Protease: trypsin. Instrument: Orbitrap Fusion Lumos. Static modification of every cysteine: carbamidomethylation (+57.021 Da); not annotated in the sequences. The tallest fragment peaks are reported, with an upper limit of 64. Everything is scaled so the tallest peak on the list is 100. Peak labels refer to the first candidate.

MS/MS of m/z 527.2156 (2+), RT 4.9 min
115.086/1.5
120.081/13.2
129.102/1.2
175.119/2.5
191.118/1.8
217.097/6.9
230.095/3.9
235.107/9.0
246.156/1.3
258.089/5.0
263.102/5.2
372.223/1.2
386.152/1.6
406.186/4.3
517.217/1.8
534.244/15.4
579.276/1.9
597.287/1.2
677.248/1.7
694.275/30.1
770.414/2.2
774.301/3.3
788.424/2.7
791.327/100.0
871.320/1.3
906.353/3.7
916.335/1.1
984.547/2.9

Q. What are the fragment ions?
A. y1 175.119; y2 246.156; y3 406.186; y4 534.244; y5 694.275; y6 791.327; y7 906.353; b2 263.102; y4-NH3 517.217; y5-NH3 677.248; y6-NH3 774.301; a2 235.107; int PC-CO 230.095; int PC 258.089; int PCQ 386.152; F immonium 120.081

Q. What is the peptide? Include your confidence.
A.
* FDPCQCAR [high, 99%]
Probable co-eluting peptide: QELPEPVSSGGKPQK/3 at m/z 527.61, with y3 372.223; b5 597.287; y8 788.424; y10 984.547